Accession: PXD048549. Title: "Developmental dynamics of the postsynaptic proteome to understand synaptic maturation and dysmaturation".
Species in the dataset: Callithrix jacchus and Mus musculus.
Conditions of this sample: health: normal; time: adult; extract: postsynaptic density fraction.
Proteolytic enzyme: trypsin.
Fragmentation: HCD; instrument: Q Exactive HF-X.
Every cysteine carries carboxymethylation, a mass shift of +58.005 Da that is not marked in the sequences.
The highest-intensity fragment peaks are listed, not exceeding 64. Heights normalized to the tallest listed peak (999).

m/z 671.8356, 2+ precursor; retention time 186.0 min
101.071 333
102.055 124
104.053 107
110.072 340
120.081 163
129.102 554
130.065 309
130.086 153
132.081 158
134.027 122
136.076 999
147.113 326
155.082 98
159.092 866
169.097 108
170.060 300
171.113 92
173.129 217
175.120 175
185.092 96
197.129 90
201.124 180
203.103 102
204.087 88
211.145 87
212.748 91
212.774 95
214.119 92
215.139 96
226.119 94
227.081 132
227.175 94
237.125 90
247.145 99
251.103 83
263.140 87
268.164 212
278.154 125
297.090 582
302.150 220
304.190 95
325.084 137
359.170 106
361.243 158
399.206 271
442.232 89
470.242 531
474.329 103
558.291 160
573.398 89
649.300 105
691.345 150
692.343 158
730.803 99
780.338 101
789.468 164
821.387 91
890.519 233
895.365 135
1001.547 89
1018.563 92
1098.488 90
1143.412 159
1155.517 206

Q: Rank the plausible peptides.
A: YCQTTDVLTIK
Posterior probability: 0.90
Also possible: nothing close

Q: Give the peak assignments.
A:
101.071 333 Imm-Q
102.055 124 ?
104.053 107 ?
110.072 340 ?
120.081 163 ?
129.102 554 y1-H2O
130.065 309 ?
130.086 153 y1-NH3
132.081 158 ?
134.027 122 ?
136.076 999 Imm-Y
147.113 326 y1
155.082 98 ?
159.092 866 ?
169.097 108 ?
170.060 300 ?
171.113 92 ?
173.129 217 ?
175.120 175 ?
185.092 96 ?
197.129 90 ?
201.124 180 ?
203.103 102 ?
204.087 88 ?
211.145 87 ?
212.748 91 ?
212.774 95 ?
214.119 92 ?
215.139 96 ?
226.119 94 ?
227.081 132 ?
227.175 94 ?
237.125 90 ?
247.145 99 ?
251.103 83 ?
263.140 87 ?
268.164 212 ?
278.154 125 ?
297.090 582 a2
302.150 220 ?
304.190 95 ?
325.084 137 b2
359.170 106 ?
361.243 158 y3
399.206 271 ?
442.232 89 ?
470.242 531 ?
474.329 103 y4
558.291 160 ?
573.398 89 y5
649.300 105 ?
691.345 150 ?
692.343 158 ?
730.803 99 ?
780.338 101 ?
789.468 164 y7
821.387 91 ?
890.519 233 y8
895.365 135 ?
1001.547 89 y9-NH3
1018.563 92 y9
1098.488 90 ?
1143.412 159 ?
1155.517 206 ?

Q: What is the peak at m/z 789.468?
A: m/z 789.468: y7, the last 7 residues (TDVLTIK), charge 1+.

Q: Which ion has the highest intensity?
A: m/z: 136.076 | Ion: Imm-Y | Description: the immonium ion of tyrosine